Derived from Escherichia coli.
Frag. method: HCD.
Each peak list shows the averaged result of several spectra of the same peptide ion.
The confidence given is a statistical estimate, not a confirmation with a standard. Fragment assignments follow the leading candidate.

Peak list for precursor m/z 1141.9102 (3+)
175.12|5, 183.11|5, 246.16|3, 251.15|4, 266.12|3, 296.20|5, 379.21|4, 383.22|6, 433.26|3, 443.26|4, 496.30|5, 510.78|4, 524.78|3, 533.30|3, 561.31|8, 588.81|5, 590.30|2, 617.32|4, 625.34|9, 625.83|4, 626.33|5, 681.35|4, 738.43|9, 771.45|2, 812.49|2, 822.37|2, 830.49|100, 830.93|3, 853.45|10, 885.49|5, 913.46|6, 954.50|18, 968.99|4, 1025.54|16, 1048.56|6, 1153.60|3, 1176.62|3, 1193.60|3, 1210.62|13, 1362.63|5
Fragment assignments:
- y1, 175.12
- y2, 246.16
- internal IHQ, 379.21
- y3, 383.22
- y4, 496.30
- b5, 617.32
- y5, 625.34
- y5 13C, 626.33
- y6, 738.43
- y7, 853.45
- y17^2, 913.46
- y8, 954.50
- y18-17^2, 968.99
- y9, 1025.54
- y10, 1153.60
- y11-17, 1193.60
- y11, 1210.62
Rank 1: RFCLPNSRVM[Oxidation]IHQPLGGYQGQATDIEIHAR (0.85); else other (0.15)
PTMs: oxidation on M10; Formula: C148H235N47O43S2; Theoretical neutral mass: 3422.7088 Da; Backbone bonds with an ion: 13 of 29; Source protein: ATP-dependent Clp protease proteolytic subunit (clpP, P0A6G7)